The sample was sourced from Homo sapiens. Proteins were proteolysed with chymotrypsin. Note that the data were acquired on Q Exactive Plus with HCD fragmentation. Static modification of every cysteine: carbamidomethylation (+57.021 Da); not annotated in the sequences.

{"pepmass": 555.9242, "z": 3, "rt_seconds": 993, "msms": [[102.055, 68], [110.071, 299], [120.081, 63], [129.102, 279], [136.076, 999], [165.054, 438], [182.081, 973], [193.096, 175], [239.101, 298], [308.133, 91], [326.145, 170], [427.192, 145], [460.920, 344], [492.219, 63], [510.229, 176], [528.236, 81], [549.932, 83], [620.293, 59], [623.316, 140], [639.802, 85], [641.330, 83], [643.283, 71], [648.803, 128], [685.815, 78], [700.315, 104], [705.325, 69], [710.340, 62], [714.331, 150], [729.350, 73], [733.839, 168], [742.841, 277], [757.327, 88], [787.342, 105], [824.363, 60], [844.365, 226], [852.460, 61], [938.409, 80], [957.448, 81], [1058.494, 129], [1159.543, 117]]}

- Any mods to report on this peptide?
  The answer is no.

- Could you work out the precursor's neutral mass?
  Neutral mass = 3 × (m/z − 1.00728) = 1664.751 Da.

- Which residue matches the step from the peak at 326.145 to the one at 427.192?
  The distance between the peaks is 101.047, which fits the residue mass of threonine (T), 101.048.

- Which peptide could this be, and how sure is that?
  #1 TSHTTISGGGSRGGGGGGY (0.99)

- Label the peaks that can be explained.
  immonium H at 110.071 | immonium Y at 136.076 | y1 at 182.081 | y2 at 239.101 | b3-H2O at 308.133 | b3 at 326.145 | b4 at 427.192 | b5-H2O at 510.229 | b5 at 528.236 | y15²⁺ at 620.293 | b6-H2O at 623.316 | b6 at 641.330 | b15-NH3²⁺ at 648.803 | b16²⁺ at 685.815 | b17-H2O²⁺ at 705.325 | b7-H2O at 710.340 | b17²⁺ at 714.331 | b18-H2O²⁺ at 733.839 | b18²⁺ at 742.841 | y10 at 824.363 | y12 at 938.409